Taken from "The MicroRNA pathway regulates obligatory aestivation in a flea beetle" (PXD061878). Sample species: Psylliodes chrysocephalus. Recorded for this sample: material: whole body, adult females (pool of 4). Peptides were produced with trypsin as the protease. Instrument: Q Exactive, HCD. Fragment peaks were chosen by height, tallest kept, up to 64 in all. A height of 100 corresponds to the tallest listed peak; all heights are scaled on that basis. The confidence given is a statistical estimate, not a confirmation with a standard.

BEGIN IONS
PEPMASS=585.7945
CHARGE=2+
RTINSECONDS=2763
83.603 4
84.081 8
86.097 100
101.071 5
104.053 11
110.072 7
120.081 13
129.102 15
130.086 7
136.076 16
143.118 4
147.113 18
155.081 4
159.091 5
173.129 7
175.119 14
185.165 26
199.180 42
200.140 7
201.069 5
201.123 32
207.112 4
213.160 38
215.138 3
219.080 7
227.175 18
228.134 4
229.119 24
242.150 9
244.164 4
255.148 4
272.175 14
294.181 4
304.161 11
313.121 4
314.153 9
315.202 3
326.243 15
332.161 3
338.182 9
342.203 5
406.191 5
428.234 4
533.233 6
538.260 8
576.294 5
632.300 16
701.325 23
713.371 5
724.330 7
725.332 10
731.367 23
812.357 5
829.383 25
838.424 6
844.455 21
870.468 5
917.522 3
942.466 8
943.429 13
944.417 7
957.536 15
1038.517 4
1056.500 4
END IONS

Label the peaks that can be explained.
y(1) +R	175.119
y(2) +Y	338.182
y(4) +AE	538.260
y(5) +Y	701.325
y(6) +Q	829.383
y(7) +I	942.466
b(2) +DL	229.119
b(3) +I	342.203
y(6)-NH3	812.357
y(6)-H2O(2+)	406.191
y(8)-NH3	1038.517
a(2)	201.123
L/I immonium	86.097
Q immonium	101.071
Y immonium	136.076

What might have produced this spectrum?
#1 DLIQYAEYR (0.99)

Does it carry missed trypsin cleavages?
Zero.

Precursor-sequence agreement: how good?
Since the calculated m/z is 585.7931, the error works out to +2.4 ppm.

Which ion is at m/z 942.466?
m/z 942.466 is assigned as y(7), that is, the last 7 residues (IQYAEYR), charge 1+.